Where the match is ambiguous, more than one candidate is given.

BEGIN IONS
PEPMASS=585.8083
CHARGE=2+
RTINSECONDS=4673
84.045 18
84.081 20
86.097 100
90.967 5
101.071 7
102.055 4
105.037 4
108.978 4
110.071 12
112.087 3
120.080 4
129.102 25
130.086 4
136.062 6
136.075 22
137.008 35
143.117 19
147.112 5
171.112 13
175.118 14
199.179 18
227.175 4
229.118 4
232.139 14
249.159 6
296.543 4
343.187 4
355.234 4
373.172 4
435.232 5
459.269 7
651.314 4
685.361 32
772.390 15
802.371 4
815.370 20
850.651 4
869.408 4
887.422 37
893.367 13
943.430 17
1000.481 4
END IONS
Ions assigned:
84.045  immonium E-H2O
86.097  immonium L/I
102.055  immonium E
112.087  immonium R-NH3
143.117  a2
171.112  b2
175.118  y1
199.179  int. LI-CO
227.175  int. LI
229.118  int. ID
232.139  y2
343.187  y7^2
459.269  y5
685.361  y7
772.390  y8
869.408  y9-H2O
887.422  y9
Best match: GLIDSPEGAVGR 99%
Modified residues: none
Elemental formula: C49H83N15O18
Monoisotopic mass: 1169.6041 Da
Mass error: -1.7 ppm
Intensity explained: 56%
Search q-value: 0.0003
Order not fixed by the main ion series: G1-L2, P6-E7, G8-V10

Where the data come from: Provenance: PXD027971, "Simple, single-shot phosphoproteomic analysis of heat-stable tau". Organisms in this study: Macaca mulatta and Rattus norvegicus. Sample conditions: material: dorsolateral prefrontal cortex; time: 28.6 years of age; age group: aged; extract: heat-stable fraction, total lysate (unenriched). Digestion: trypsin. For these measurements the instrument was Q Exactive.